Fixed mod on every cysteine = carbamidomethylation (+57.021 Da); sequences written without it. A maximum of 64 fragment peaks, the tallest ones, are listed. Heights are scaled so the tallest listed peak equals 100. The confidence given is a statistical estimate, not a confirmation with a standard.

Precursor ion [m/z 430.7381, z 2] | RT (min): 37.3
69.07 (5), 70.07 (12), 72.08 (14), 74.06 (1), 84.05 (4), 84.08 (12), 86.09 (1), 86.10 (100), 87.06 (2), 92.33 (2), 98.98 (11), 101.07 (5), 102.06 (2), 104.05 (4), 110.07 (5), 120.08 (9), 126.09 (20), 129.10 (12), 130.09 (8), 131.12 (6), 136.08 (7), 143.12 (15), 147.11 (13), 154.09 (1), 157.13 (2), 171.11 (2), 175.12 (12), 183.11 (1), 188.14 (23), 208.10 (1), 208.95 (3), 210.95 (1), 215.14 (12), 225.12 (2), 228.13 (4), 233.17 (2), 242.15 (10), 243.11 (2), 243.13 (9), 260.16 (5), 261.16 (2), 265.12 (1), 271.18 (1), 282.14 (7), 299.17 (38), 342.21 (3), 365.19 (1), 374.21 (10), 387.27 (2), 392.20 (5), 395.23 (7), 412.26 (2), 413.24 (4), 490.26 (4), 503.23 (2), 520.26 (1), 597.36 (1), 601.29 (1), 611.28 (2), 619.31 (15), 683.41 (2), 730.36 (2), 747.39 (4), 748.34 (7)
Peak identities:
mz,ion
147.11,y1 +K
392.20,y3 +NM
520.26,y4 +Q
747.39,y6 +QV
242.15,b2 +IQ
129.10,y1-H2O
130.09,y1-NH3
503.23,y4-NH3
730.36,y6-NH3
225.12,b2-NH3
72.08,imm(V)
84.05,imm(Q-NH3)
84.08,imm(K-NH3)
86.10,imm(L/I)
87.06,imm(N)
101.07,imm(Q)
104.05,imm(M)
What it could be: {"IQVQNMK": "95%"}
Molecular formula: C36H65N11O11S
Precursor mass error: +3.6 ppm
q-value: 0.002
Order taken from the database: N5-M6

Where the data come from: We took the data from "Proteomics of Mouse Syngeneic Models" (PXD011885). Organism(s): Mus musculus. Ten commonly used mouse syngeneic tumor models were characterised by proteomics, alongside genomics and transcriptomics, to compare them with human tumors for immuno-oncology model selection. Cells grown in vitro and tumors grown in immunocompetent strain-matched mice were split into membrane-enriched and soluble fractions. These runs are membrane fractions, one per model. Conditions of this sample: strain: RENCA; tumor type: renal cancer; extract: membrane-enriched fraction. Protein digestion was performed with trypsin. MS/MS on Q Exactive, fragmentation by HCD.